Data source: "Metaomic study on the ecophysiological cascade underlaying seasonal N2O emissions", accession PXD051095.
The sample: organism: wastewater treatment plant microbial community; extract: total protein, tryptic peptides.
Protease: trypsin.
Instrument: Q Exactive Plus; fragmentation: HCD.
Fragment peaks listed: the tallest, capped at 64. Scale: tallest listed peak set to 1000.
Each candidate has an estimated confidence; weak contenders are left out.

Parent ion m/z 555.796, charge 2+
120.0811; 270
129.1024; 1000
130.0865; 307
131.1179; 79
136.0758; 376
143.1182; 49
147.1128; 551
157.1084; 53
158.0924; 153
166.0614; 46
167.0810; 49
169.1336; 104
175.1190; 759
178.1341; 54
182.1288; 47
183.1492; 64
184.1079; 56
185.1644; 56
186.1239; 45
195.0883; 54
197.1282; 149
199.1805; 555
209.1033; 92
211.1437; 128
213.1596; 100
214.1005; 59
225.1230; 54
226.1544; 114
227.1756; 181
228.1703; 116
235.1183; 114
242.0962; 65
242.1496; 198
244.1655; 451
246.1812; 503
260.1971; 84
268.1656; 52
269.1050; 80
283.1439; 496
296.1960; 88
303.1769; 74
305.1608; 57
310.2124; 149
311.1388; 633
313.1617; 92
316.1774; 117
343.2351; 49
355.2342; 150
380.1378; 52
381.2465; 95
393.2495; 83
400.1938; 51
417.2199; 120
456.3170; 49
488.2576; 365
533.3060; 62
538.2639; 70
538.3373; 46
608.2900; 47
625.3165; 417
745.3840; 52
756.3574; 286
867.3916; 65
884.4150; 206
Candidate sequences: {"LLQMHANQR": "50%", "ILQMHANQR": "50%"}
I/L variants: identical fragment masses.
Observed mass: 1109.577 Da
Ion assignments for the leading candidate: 175.1190 y1 | 199.1805 a2 | 625.3165 y5 | 488.2576 y4 | 756.3574 y6 | 884.4150 y7 | 227.1756 b2 | 158.0924 y1-NH3 | 355.2342 b3 | 417.2199 y3 | 313.1617 y5^2 | 303.1769 y2 | 867.3916 y7-NH3 | 157.1084 y1-H2O | 400.1938 y3-NH3 | 608.2900 y5-NH3